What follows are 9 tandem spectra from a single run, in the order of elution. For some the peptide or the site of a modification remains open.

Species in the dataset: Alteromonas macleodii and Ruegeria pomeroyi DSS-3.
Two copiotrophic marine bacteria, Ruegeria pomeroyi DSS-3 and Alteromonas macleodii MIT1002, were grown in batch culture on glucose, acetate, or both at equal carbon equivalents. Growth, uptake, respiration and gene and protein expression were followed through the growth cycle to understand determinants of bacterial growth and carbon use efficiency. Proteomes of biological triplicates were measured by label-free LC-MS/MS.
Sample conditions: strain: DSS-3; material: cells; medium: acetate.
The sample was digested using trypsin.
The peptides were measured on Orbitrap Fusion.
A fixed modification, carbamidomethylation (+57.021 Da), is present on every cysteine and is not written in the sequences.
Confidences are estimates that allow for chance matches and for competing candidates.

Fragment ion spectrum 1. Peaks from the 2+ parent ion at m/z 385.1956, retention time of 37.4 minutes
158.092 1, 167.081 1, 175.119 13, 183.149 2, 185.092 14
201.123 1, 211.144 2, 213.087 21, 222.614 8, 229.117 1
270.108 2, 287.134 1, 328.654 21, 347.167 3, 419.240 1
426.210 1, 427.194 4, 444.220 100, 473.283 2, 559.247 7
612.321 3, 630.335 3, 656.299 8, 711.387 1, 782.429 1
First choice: IPDPGDR
Conf.: 0.99
From protein: Peptidase, M48 family (SPO0939, Q5LUW3)
Position in protein: 206-212
Protein's organism: Ruegeria pomeroyi
Residues whose order the peaks leave open: G5-D6
Ions assigned: 158.092 -> y_1-NH3, 175.119 -> y_1, 183.149 -> a_2, 185.092 -> internal PD-CO, 211.144 -> b_2, 213.087 -> internal PD, 222.614 -> y_4^2, 270.108 -> internal DPG, 328.654 -> y_6^2, 347.167 -> y_3, 426.210 -> y_4-H2O, 427.194 -> y_4-NH3, 444.220 -> y_4, 559.247 -> y_5, 656.299 -> y_6

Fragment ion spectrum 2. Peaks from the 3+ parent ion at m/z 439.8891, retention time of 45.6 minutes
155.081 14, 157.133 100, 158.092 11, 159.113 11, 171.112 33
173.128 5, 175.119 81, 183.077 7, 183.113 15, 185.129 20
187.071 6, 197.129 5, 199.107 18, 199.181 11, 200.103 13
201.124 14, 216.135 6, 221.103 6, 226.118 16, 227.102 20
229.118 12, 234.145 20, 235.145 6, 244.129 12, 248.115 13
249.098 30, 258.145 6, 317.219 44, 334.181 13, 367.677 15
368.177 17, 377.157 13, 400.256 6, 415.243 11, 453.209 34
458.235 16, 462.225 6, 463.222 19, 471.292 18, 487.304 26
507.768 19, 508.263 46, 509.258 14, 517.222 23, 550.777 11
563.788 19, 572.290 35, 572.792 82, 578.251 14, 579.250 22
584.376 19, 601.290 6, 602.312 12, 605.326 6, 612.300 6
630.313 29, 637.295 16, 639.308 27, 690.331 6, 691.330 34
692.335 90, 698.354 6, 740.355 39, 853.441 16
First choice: AQQHITSVYDR
Conf.: 0.99
From protein: Phosphate-specific transport system accessory protein PhoU (phoU, Q5LS18)
Position in protein: 2-12
Protein's organism: Ruegeria pomeroyi
Residues whose order the peaks leave open: A1-Q2, Q3-H4, S7-V8, Y9-D10
Ions assigned: 158.092 -> y_1-NH3, 175.119 -> y_1, 183.077 -> b_2-NH3, 200.103 -> b_2, 453.209 -> y_3, 550.777 -> y_9-H2O^2, 639.308 -> y_5, 740.355 -> y_6, 853.441 -> y_7

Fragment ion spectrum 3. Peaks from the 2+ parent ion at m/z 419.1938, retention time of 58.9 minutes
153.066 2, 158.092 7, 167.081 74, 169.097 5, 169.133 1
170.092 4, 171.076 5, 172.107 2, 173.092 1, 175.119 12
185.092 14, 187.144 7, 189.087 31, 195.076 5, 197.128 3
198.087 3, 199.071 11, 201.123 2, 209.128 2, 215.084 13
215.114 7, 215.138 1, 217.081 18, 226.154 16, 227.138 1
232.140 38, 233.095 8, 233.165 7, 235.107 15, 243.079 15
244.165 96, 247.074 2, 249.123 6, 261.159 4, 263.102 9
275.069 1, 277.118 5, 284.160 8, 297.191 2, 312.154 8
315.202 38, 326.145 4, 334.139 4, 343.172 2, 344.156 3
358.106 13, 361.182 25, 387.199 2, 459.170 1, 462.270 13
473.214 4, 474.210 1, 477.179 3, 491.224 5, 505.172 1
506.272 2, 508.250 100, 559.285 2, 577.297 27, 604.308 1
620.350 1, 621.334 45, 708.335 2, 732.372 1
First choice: EMDFAPK
Conf.: 0.99
From protein: Serine--tRNA ligase (serS, Q5LR07)
Position in protein: 133-139
Protein's organism: Ruegeria pomeroyi
Residues whose order the peaks leave open: P6-K7
Ions assigned: 226.154 -> y_2-H2O, 227.138 -> y_2-NH3, 233.095 -> a_2, 243.079 -> b_2-H2O, 244.165 -> y_2, 297.191 -> y_3-H2O, 315.202 -> y_3, 334.139 -> internal DFA, 358.106 -> b_3-H2O, 462.270 -> y_4, 505.172 -> b_4-H2O, 559.285 -> y_5-H2O, 577.297 -> y_5, 708.335 -> y_6

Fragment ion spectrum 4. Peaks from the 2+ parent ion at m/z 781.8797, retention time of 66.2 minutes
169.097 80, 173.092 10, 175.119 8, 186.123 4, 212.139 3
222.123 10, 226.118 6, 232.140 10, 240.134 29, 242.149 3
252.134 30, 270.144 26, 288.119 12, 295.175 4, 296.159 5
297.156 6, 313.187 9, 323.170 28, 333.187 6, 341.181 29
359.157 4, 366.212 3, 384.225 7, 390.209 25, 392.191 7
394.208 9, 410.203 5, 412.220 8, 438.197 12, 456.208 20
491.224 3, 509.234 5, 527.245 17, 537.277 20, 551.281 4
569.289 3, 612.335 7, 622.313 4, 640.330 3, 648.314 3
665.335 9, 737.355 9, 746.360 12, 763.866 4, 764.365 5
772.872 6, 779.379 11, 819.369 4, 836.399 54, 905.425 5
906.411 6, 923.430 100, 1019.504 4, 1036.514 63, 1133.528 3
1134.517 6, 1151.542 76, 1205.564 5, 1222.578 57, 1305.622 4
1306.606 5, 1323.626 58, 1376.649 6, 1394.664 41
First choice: APATADLSGNQFGTGR
Conf.: 0.99
From protein: Phosphogluconate dehydratase (edd, Q5LP20)
Position in protein: 564-579
Protein's organism: Ruegeria pomeroyi
Residues whose order the peaks leave open: none
Ions assigned: 169.097 -> b_2, 173.092 -> internal AT, 175.119 -> y_1, 212.139 -> a_3, 222.123 -> b_3-H2O, 232.140 -> y_2, 240.134 -> b_3, 252.134 -> internal PAT-H2O, 270.144 -> internal PAT, 288.119 -> internal TAD, 313.187 -> a_4, 323.170 -> b_4-H2O, 333.187 -> y_3, 341.181 -> b_4, 359.157 -> internal ATAD, 384.225 -> a_5, 390.209 -> y_4, 394.208 -> b_5-H2O, 412.220 -> b_5, 456.208 -> internal PATAD, 509.234 -> b_6-H2O, 527.245 -> b_6, 537.277 -> y_5, 569.289 -> internal PATADL, 612.335 -> a_7, 622.313 -> b_7-H2O, 640.330 -> b_7, 648.314 -> y_6-NH3, 665.335 -> y_6, 737.355 -> y_15-H2O^2, 746.360 -> y_15^2, 772.872 -> precursor-H2O^2, 779.379 -> y_7, 819.369 -> y_8-NH3, 836.399 -> y_8, 905.425 -> y_9-H2O, 906.411 -> y_9-NH3, 923.430 -> y_9, 1036.514 -> y_10, 1133.528 -> y_11-H2O, 1134.517 -> y_11-NH3, 1151.542 -> y_11, 1222.578 -> y_12, 1305.622 -> y_13-H2O, 1306.606 -> y_13-NH3, 1323.626 -> y_13, 1376.649 -> y_14-H2O, 1394.664 -> y_14

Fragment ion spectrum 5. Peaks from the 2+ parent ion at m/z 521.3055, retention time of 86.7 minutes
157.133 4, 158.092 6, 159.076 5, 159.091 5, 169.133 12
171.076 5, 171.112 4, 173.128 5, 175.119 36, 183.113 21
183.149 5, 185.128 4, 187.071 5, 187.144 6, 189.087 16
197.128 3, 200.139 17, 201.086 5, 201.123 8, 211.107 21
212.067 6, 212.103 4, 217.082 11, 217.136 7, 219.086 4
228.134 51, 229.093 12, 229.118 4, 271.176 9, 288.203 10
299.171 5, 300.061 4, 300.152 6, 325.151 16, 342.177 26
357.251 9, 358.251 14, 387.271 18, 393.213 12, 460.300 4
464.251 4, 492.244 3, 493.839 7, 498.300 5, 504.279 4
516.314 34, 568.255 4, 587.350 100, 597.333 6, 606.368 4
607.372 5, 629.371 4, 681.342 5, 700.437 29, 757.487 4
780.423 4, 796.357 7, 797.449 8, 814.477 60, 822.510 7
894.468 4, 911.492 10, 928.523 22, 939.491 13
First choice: LNNLAEVLR
Conf.: 0.99
From protein: TPR domain protein (SPO1186, Q5LU72)
Position in protein: 110-118
Protein's organism: Ruegeria pomeroyi
Residues whose order the peaks leave open: none
Ions assigned: 157.133 -> internal LA-CO, 158.092 -> y_1-NH3, 175.119 -> y_1, 185.128 -> internal LA, 200.139 -> a_2, 201.086 -> internal AE, 201.123 -> internal EV-CO, 211.107 -> b_2-NH3, 228.134 -> b_2, 229.093 -> internal NN, 229.118 -> internal EV, 271.176 -> y_2-NH3, 288.203 -> y_2, 299.171 -> internal NLA, 325.151 -> b_3-NH3, 342.177 -> b_3, 387.271 -> y_3, 498.300 -> y_4-H2O, 516.314 -> y_4, 587.350 -> y_5, 700.437 -> y_6, 797.449 -> y_7-NH3, 814.477 -> y_7, 911.492 -> y_8-NH3, 928.523 -> y_8

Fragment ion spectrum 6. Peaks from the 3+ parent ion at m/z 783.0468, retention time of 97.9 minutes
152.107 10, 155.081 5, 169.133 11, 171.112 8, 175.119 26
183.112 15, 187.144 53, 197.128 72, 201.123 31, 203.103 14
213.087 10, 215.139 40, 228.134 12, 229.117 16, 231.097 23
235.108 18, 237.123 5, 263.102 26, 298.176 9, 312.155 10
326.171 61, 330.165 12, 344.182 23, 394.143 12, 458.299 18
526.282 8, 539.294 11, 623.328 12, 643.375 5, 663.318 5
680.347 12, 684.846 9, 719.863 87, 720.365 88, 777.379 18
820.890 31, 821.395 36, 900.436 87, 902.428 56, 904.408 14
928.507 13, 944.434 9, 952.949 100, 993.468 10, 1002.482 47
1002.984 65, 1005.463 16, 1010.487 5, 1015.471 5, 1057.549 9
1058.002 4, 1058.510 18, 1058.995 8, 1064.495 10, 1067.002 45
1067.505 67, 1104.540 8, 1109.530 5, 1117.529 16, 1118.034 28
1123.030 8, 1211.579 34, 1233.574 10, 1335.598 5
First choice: LTEVTYSDARPVDGYGPGFFR
Conf.: 0.99
From protein: Mth938-like domain-containing protein (SPO2318, Q5LR14)
Position in protein: 3-23
Protein's organism: Ruegeria pomeroyi
Residues whose order the peaks leave open: A9-R10, P11-V12, G14-Y15, G18-F20
Ions assigned: 155.081 -> internal GP, 175.119 -> y_1, 183.112 -> internal VT-H2O, 187.144 -> a_2, 197.128 -> b_2-H2O, 201.123 -> internal VT, 203.103 -> internal TE-CO, 213.087 -> internal TE-H2O, 215.139 -> b_2, 229.117 -> internal EV, 231.097 -> internal TE, 312.155 -> internal PVD, 326.171 -> b_3-H2O, 330.165 -> internal TEV, 344.182 -> b_3, 526.282 -> y_4, 623.328 -> y_5, 663.318 -> y_6-NH3, 680.347 -> y_6, 719.863 -> y_13^2, 720.365 -> y_13^2 iso1, 777.379 -> y_14^2, 820.890 -> y_15^2, 821.395 -> y_15^2 iso1, 900.436 -> y_8, 902.428 -> y_16^2, 944.434 -> y_17-NH3^2, 952.949 -> y_17^2, 993.468 -> y_18-H2O^2, 1002.482 -> y_18^2, 1002.984 -> y_18^2 iso1, 1015.471 -> y_9, 1058.002 -> y_19-H2O^2, 1067.002 -> y_19^2, 1067.505 -> y_19^2 iso1, 1117.529 -> y_20^2, 1118.034 -> y_20^2 iso1, 1211.579 -> y_11

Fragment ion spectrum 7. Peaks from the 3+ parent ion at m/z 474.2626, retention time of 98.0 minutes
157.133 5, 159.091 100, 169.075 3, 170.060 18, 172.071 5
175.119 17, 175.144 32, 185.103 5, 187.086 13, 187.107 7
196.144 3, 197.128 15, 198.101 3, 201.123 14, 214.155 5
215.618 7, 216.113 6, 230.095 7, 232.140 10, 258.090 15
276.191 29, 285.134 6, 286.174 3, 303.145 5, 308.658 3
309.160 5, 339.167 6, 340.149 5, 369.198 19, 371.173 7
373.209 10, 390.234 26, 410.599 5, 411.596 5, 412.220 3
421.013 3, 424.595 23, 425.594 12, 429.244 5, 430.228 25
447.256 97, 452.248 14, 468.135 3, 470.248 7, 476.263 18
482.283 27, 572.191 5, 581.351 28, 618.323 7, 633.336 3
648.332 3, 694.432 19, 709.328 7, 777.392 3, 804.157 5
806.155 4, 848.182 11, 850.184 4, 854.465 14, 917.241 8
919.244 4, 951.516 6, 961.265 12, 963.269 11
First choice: QLDLPCLVIHGR
Conf.: 0.99
From protein: Hydrolase, alpha/beta fold family (SPO0885, Q5LV17)
Position in protein: 248-259
Protein's organism: Ruegeria pomeroyi
Residues whose order the peaks leave open: Q1-L4
Ions assigned: 175.119 -> y_1, 185.103 -> y_3^2, 214.155 -> a_2, 232.140 -> y_2, 339.167 -> b_3-H2O, 340.149 -> b_3-NH3, 369.198 -> y_3, 371.173 -> internal LPC, 452.248 -> b_4-H2O, 476.263 -> y_8^2, 482.283 -> y_4, 581.351 -> y_5, 694.432 -> y_6, 709.328 -> b_6-H2O, 854.465 -> y_7, 951.516 -> y_8

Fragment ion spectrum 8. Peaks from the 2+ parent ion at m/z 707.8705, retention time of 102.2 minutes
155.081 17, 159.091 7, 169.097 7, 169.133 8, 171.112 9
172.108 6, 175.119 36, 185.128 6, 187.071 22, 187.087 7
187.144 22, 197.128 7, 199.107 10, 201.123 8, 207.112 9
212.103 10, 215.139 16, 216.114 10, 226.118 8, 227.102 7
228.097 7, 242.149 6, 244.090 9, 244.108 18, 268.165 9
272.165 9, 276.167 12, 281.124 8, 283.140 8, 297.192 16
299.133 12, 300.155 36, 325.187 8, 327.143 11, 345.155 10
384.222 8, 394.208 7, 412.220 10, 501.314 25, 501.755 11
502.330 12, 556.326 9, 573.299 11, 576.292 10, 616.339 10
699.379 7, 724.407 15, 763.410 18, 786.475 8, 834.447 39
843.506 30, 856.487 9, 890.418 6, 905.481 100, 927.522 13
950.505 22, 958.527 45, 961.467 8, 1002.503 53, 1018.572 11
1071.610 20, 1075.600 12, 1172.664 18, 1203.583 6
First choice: DGAMLAAVLPETAR
Conf.: 0.75
Runners-up: GELLPTLDCLQR (confidence 0.10)
The evidence is split between these peptides.
Ions assigned (best match): 175.119 -> y_1, 244.090 -> b_3, 384.222 -> y_7-H2O^2, 573.299 -> y_5, 856.487 -> y_8, 927.522 -> y_9
Probably co-isolated: VSGPGIAAFDAAIAR/2 at m/z 708.39, with 501.314 -> y_5, 616.339 -> y_6, 763.410 -> y_7, 834.447 -> y_8, 905.481 -> y_9, 1018.572 -> y_10

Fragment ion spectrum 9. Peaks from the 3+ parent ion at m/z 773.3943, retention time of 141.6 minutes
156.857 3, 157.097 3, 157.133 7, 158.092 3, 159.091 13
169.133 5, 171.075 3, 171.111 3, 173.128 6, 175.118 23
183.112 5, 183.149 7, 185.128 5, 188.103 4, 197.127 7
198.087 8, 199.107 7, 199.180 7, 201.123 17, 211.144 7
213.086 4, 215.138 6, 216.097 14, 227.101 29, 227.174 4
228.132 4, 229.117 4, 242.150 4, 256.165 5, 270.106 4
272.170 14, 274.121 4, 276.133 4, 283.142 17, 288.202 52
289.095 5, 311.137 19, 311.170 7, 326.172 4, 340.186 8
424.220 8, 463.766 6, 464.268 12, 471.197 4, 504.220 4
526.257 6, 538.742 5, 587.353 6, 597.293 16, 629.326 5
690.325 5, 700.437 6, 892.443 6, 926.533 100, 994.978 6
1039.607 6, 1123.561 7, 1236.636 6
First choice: VTSTDTLCQCLLPEILADLR
Conf.: 0.90
From protein: Transcriptional regulator, LysR family (SPO2098, Q5LRM7)
Position in protein: 95-114
Protein's organism: Ruegeria pomeroyi
Residues whose order the peaks leave open: V1-T2, S3-L11, P13-E14, L16-D18
Ions assigned: 157.133 -> internal LA-CO, 158.092 -> y_1-NH3, 173.128 -> a_2, 175.118 -> y_1, 183.112 -> b_2-H2O, 183.149 -> internal LP-CO, 185.128 -> internal LA, 197.127 -> internal TL-H2O, 199.107 -> internal PE-CO, 199.180 -> internal LL-CO, 201.123 -> b_2, 211.144 -> internal LP, 215.138 -> internal TL, 227.101 -> internal PE, 227.174 -> internal LL, 229.117 -> internal DL, 274.121 -> internal LC, 288.202 -> y_2, 289.095 -> internal CQ, 340.186 -> internal LPE, 463.766 -> y_8^2, 587.353 -> y_5, 700.437 -> y_6, 926.533 -> y_8, 1039.607 -> y_9